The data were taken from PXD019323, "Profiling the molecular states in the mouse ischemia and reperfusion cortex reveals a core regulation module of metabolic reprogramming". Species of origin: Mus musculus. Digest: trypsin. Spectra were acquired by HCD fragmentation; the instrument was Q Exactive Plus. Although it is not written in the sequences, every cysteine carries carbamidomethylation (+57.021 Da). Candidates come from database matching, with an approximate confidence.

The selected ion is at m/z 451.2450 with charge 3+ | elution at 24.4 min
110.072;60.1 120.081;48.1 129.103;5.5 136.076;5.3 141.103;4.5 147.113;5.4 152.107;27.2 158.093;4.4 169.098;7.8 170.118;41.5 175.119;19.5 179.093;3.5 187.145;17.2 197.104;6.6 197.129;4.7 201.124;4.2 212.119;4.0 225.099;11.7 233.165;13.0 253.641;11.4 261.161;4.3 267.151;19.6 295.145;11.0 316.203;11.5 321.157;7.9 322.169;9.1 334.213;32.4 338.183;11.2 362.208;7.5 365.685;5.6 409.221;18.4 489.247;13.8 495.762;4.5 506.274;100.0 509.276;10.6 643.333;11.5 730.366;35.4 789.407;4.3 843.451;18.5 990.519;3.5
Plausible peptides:
1) K(+86.04)FFLSHPAYR (confidence 0.90)
PTMs: hydroxyisobutyrylation on K1 | Chemical formula: C66H94N16O15 | Theoretical neutral mass: 1350.7085 Da | Explained intensity: 83% | Backbone bonds with an ion: 8 of 9 | Order not shown by the fragments: K1-F2
Peak annotations:
110.072;60.1(imm. H) 120.081;48.1(imm. F) 129.103;5.5(?) 136.076;5.3(imm. Y) 141.103;4.5(internal PA-CO) 147.113;5.4(?) 152.107;27.2(?) 158.093;4.4(y1-NH3) 169.098;7.8(internal PA) 170.118;41.5(?) 175.119;19.5(y1) 179.093;3.5(?) 187.145;17.2(a1) 197.104;6.6(internal SH-CO) 197.129;4.7(?) 201.124;4.2(internal LS) 212.119;4.0(?) 225.099;11.7(internal SH) 233.165;13.0(internal FL-CO) 253.641;11.4(y4^2) 261.161;4.3(internal FL) 267.151;19.6(internal FF-CO) 295.145;11.0(internal FF) 316.203;11.5(?) 321.157;7.9(y2-NH3) 322.169;9.1(y5^2) 334.213;32.4(a2) 338.183;11.2(y2) 362.208;7.5(b2) 365.685;5.6(y6^2) 409.221;18.4(y3) 489.247;13.8(y4-NH3) 495.762;4.5(y8^2) 506.274;100.0(y4) 509.276;10.6(b3) 643.333;11.5(y5) 730.366;35.4(y6) 789.407;4.3(?) 843.451;18.5(y7) 990.519;3.5(y8)